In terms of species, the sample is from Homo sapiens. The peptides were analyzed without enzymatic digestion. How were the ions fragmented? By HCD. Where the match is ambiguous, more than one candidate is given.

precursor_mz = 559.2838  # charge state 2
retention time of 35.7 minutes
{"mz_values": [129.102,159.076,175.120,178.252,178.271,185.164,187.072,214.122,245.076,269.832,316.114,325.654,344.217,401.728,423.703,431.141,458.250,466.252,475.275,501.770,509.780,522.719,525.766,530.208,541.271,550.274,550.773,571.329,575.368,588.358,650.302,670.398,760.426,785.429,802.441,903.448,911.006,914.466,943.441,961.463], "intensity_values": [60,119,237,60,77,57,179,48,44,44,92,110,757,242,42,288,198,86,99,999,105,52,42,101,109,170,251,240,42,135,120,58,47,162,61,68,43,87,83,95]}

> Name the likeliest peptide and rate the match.
DAEDVIGSRR
Posterior probability: 99%

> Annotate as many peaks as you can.
159.076 a(2); 175.120 y(1); 187.072 b(2); 245.076 int ED; 316.114 b(3); 344.217 y(6) 2+; 401.728 y(7) 2+; 431.141 b(4); 458.250 y(4)-NH3; 466.252 y(8) 2+; 475.275 y(4); 501.770 y(9) 2+; 530.208 b(5); 550.274 precursor-H2O 2+; 550.773 precursor-NH3 2+; 571.329 y(5)-NH3; 588.358 y(5); 670.398 y(6)-NH3; 785.429 y(7)-NH3; 914.466 y(8)-NH3; 943.441 b(9)

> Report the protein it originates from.
Proliferation marker protein Ki-67 (MKI67, P46013), residues 2894 to 2903.

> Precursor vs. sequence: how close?
Since the calculated m/z is 559.2835, the error works out to +0.6 ppm.